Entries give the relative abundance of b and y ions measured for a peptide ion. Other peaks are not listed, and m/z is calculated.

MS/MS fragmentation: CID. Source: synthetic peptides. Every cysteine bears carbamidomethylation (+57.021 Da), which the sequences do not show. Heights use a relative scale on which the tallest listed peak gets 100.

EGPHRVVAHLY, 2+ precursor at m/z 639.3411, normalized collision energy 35
-----
295.165: 6.00 = y2,
421.183: 3.00 = b4,
423.733: 2.00 = b8(2+),
429.253: 1.00 = y7(2+),
432.224: 14.00 = y3,
492.262: 100.00 = b9(2+),
497.783: 2.00 = y8(2+),
503.261: 16.00 = y4,
546.309: 8.00 = y9(2+),
548.804: 85.99 = b10(2+),
574.820: 64.01 = y10(2+),
577.284: 3.00 = b5,
602.330: 5.00 = y5,
676.353: 4.00 = b6,
701.398: 2.00 = y6,
775.421: 22.00 = b7,
846.458: 20.00 = b8,
857.499: 5.00 = y7,
983.517: 10.00 = b9,
1096.601: 3.00 = b10,
1148.632: 2.00 = y10
-----

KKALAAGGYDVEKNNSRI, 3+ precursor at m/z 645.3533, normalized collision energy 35
-----
257.197: 2.00 = b2,
328.234: 2.00 = b3,
366.212: 4.00 = y6(2+),
375.235: 1.00 = y3,
430.753: 2.00 = b9(2+),
441.318: 4.00 = b4,
480.267: 14.00 = y8(2+),
488.267: 2.00 = b10(2+),
489.278: 4.00 = y4,
512.355: 4.00 = b5,
537.781: 4.00 = y9(2+),
583.393: 4.00 = b6,
602.322: 54.98 = b12(2+),
603.321: 28.00 = y5,
619.312: 2.00 = y10(2+),
666.370: 4.00 = b13(2+),
676.334: 14.00 = y12(2+),
697.436: 1.00 = b8,
711.852: 21.00 = y13(2+),
723.391: 2.00 = b14(2+),
731.416: 9.00 = y6,
747.371: 32.01 = y14(2+),
803.913: 22.00 = y15(2+),
839.431: 100.00 = y16(2+),
860.499: 9.00 = b9,
903.479: 56.98 = y17(2+),
959.527: 5.00 = y8,
975.526: 9.00 = b10,
1074.554: 3.00 = y9,
1203.637: 4.00 = b12
-----

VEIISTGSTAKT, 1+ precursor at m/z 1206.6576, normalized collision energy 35
-----
342.202: 4.00 = b3,
420.245: 7.00 = y4,
455.286: 9.00 = b4,
507.277: 14.00 = y5,
542.318: 6.00 = b5,
564.299: 39.99 = y6,
643.366: 5.00 = b6,
665.346: 48.00 = y7,
700.388: 15.00 = b7,
752.378: 100.00 = y8,
787.420: 10.00 = b8,
865.463: 45.00 = y9,
888.467: 16.00 = b9,
959.504: 34.01 = b10,
978.547: 98.00 = y10,
1087.599: 18.99 = b11,
1107.589: 6.00 = y11
-----

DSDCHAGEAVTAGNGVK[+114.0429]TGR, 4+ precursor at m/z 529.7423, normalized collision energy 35
-----
175.119: 6.00 = y1,
203.066: 9.00 = b2,
232.140: 4.00 = y2,
244.477: 2.00 = y6(3+),
282.491: 1.00 = y7(3+),
288.167: 9.00 = y4(2+),
301.498: 1.00 = y8(3+),
318.093: 2.00 = b3,
333.188: 16.00 = y3,
337.701: 2.00 = y5(2+),
343.614: 2.00 = b6(2+),
358.860: 15.00 = y10(3+),
366.212: 7.00 = y6(2+),
372.124: 3.00 = b7(2+),
391.883: 11.00 = y11(3+),
415.562: 6.00 = y12(3+),
423.233: 6.00 = y7(2+),
436.646: 12.00 = b8(2+),
451.744: 30.00 = y8(2+),
458.576: 7.00 = y13(3+),
472.164: 43.99 = b9(2+),
477.583: 2.00 = y14(3+),
478.124: 13.00 = b4,
487.262: 28.00 = y9(2+),
501.262: 10.00 = y15(3+),
521.698: 73.00 = b10(2+),
537.786: 72.02 = y10(2+),
546.948: 3.00 = y16(3+),
572.222: 14.00 = b11(2+),
575.326: 28.00 = y4,
587.320: 26.00 = y11(2+),
595.260: 6.00 = b17(3+),
600.292: 23.00 = y17(3+),
607.741: 5.00 = b12(2+),
615.183: 4.00 = b5,
622.839: 20.00 = y12(2+),
636.251: 3.00 = b13(2+),
638.634: 100.00 = y18(3+),
647.950: 4.00 = b19(3+),
667.645: 6.00 = y19(3+),
674.394: 11.00 = y5,
686.220: 4.00 = b6,
687.360: 4.00 = y13(2+),
693.273: 1.00 = b14(2+),
715.871: 4.00 = y14(2+),
721.784: 5.00 = b15(2+),
731.416: 11.00 = y6,
743.241: 3.00 = b7,
751.390: 1.00 = y15(2+),
771.318: 6.00 = b16(2+),
845.459: 2.00 = y7,
872.284: 7.00 = b8,
902.480: 4.00 = y8,
943.321: 17.00 = b9,
1042.389: 5.00 = b10
-----

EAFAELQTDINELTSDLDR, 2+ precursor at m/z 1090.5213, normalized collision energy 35
-----
348.155: 2.00 = b3,
403.230: 3.00 = y3,
419.193: 3.00 = b4,
518.257: 6.00 = y4,
531.757: 3.00 = y9(2+),
548.235: 2.00 = b5,
588.299: 1.00 = y10(2+),
605.289: 14.00 = y5,
645.812: 2.00 = y11(2+),
661.319: 8.00 = b6,
696.336: 3.00 = y12(2+),
706.337: 22.00 = y6,
760.365: 2.00 = y13(2+),
789.378: 7.00 = b7,
816.907: 3.00 = y14(2+),
819.421: 18.99 = y7,
881.429: 6.00 = y15(2+),
890.425: 5.00 = b8,
916.947: 7.00 = y16(2+),
948.463: 13.00 = y8,
990.481: 13.00 = y17(2+),
1005.452: 17.00 = b9,
1026.000: 12.00 = y18(2+),
1062.506: 100.00 = y9,
1118.536: 9.00 = b10,
1175.590: 18.01 = y10,
1232.579: 5.00 = b11,
1290.617: 17.00 = y11,
1361.622: 8.00 = b12,
1391.665: 21.00 = y12,
1474.706: 8.00 = b13,
1519.724: 12.00 = y13,
1575.754: 5.00 = b14,
1632.807: 8.00 = y14,
1662.786: 2.00 = b15,
1761.850: 2.00 = y15,
1777.813: 2.00 = b16,
1832.887: 1.00 = y16,
1890.897: 2.00 = b17
-----

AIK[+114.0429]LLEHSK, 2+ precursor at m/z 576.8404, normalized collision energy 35
-----
185.128: 2.00 = b2,
234.145: 8.00 = y2,
270.679: 3.00 = b4(2+),
371.204: 18.01 = y3,
427.266: 34.01 = b3,
460.272: 2.00 = b7(2+),
484.780: 100.00 = y7(2+),
500.246: 25.00 = y4,
503.788: 3.00 = b8(2+),
540.350: 16.00 = b4,
541.322: 14.00 = y8(2+),
613.330: 31.01 = y5,
653.434: 12.00 = b5,
726.414: 56.01 = y6,
782.477: 8.00 = b6,
919.536: 14.00 = b7,
968.552: 23.00 = y7,
1006.568: 12.00 = b8
-----

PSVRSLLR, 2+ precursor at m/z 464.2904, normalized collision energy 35
-----
175.119: 64.01 = y1,
185.092: 7.00 = b2,
244.663: 1.00 = y4(2+),
284.160: 2.00 = b3,
288.203: 6.00 = y2,
320.692: 4.00 = b6(2+),
322.714: 3.00 = y5(2+),
372.248: 16.00 = y6(2+),
377.235: 7.00 = b7(2+),
401.287: 5.00 = y3,
415.764: 11.00 = y7(2+),
440.262: 29.00 = b4,
488.319: 28.00 = y4,
527.294: 3.00 = b5,
640.378: 18.99 = b6,
644.420: 2.00 = y5,
753.462: 100.00 = b7
-----

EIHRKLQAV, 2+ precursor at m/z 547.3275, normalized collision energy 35
-----
243.134: 1.35 = b2,
317.182: 8.11 = y3,
380.193: 32.42 = b3,
389.240: 4.05 = b6(2+),
426.264: 93.26 = y7(2+),
430.266: 8.11 = y4,
453.269: 39.18 = b7(2+),
482.806: 62.16 = y8(2+),
488.788: 100.00 = b8(2+),
536.294: 8.11 = b4,
558.361: 12.16 = y5,
664.389: 22.97 = b5,
714.462: 22.97 = y6,
777.473: 31.08 = b6,
851.521: 14.87 = y7,
905.532: 2.70 = b7
-----

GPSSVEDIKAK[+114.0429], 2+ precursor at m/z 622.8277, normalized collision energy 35
-----
242.114: 4.00 = b3,
261.156: 14.00 = y1,
329.146: 3.00 = b4,
332.193: 17.00 = y2,
428.214: 18.99 = b5,
458.759: 1.00 = y7(2+),
460.288: 50.00 = y3,
492.753: 1.00 = b10(2+),
502.275: 1.00 = y8(2+),
545.791: 5.00 = y9(2+),
557.257: 10.00 = b6,
573.372: 37.01 = y4,
594.317: 16.00 = y10(2+),
672.284: 15.00 = b7,
688.399: 41.99 = y5,
785.368: 24.00 = b8,
817.441: 100.00 = y6,
913.463: 11.00 = b9,
916.510: 17.00 = y7,
984.500: 18.01 = b10,
1003.542: 12.00 = y8,
1090.574: 6.00 = y9
-----